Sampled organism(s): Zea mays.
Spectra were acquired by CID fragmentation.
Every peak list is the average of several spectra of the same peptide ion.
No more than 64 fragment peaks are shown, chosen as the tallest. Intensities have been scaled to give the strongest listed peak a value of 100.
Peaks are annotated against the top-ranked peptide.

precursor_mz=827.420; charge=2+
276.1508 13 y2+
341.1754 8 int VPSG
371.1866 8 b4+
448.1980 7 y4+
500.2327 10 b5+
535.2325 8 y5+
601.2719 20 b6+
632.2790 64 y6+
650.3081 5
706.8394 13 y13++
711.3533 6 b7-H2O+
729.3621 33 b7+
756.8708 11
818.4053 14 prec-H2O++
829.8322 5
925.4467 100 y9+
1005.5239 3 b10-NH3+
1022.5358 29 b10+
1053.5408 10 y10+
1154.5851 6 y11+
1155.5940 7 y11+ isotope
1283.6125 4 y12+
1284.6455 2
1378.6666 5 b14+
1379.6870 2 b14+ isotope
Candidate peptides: {"AAVEETKPPVPSGDEK": "99%"}
PTMs: none
Formula: C71H116N18O27
Theoretical neutral mass: 1652.8257 Da
Matched intensity: 94%